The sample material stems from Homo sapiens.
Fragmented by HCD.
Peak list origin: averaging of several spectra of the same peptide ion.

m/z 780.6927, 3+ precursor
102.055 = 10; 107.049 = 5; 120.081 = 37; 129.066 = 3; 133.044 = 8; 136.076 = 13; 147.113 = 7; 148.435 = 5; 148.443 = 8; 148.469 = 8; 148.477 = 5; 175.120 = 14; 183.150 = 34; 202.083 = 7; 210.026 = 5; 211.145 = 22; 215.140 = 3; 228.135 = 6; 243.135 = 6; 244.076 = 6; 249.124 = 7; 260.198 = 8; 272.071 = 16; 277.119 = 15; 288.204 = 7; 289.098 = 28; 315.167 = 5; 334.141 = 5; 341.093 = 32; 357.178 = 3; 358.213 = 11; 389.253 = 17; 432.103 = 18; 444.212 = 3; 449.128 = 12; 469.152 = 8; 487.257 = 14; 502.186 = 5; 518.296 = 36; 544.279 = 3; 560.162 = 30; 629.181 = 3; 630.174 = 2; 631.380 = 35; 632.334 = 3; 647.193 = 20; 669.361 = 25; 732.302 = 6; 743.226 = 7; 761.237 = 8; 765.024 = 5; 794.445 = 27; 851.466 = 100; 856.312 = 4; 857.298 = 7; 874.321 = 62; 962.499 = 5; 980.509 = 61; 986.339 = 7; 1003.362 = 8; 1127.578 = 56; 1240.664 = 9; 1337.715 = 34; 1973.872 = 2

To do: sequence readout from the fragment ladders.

Precursor (3+) at m/z 780.6927: neutral mass 2339.056 Da.

Series: y; read from: C-terminus; start: water plus a proton (19.018):
y1 175.120: +156.102 = R
y2 288.204: +113.084 = L/I
y3 389.253: +101.049 = T
y4 518.296: +129.043 = E
y5 631.380: +113.084 = L/I
y6 794.445: +163.065 = Y
y7 851.466: +57.021 = G
y8 980.509: +129.043 = E
y9 1127.578: +147.069 = F
y10 1240.664: +113.086 = L/I
y11 1337.715: +97.051 = P
Taking the last y ion from MH+ leaves 1002.35 = a gap of unknown composition

Here is the b series, read from the N-terminus and starting from a proton (1.007):
b? 272.071: +271.064 = a gap of unknown composition
b? 432.103: +160.032 = a gap (could be C + G, in either order)
b? 560.162: +128.059 = Q
b? 647.193: +87.031 = S
b? 761.237: +114.044 = N
b? 874.321: +113.084 = L/I
b? 1003.362: +129.041 = E

That gives {271.064}{160.032}QSNLEPLFEGYLETLR; these steps do not settle the rest. I and L are not distinguished.

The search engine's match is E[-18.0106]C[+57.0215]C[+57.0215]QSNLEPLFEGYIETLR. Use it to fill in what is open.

Gap 271.064 -> E[-18.0106]C[+57.0215] (271.063)
Gap 160.032 -> C[+57.0215] (160.031)
Whole peptide: calculated 2339.056 Da, measured 2339.056.

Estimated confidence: 99%
Explained peaks: 175.12 = y1; 288.20 = y2; 389.25 = y3; 518.30 = y4; 631.38 = y5; 794.45 = y6; 851.47 = y7; 980.51 = y8; 1127.58 = y9; 1240.66 = y10; 1337.72 = y11; 669.36 = y11^2; 272.07 = b2; 432.10 = b3; 560.16 = b4; 647.19 = b5; 761.24 = b6; 874.32 = b7; 1003.36 = b8; 962.50 = y8-H2O; 629.18 = b5-H2O; 630.17 = b5-NH3; 743.23 = b6-H2O; 856.31 = b7-H2O; 857.30 = b7-NH3; 986.34 = b8-NH3; 244.08 = a2; 183.15 = internal-PL-CO; 202.08 = internal-SN; 211.15 = internal-PL; 215.14 = internal-TL; 228.14 = internal-NL; 243.14 = internal-LE; 249.12 = internal-FE-CO; 277.12 = internal-FE; 289.10 = internal-C[+57.0215]Q; 315.17 = internal-SNL; 334.14 = internal-FEG; 357.18 = internal-NLE; 358.21 = internal-PLF; 444.21 = internal-SNLE; 449.13 = internal-C[+57.0215]C[+57.0215]Q; 487.26 = internal-EPLF; 544.28 = internal-PLFEG; 102.06 = E immonium; 120.08 = F immonium; 133.04 = C(cam) immonium; 136.08 = Y immonium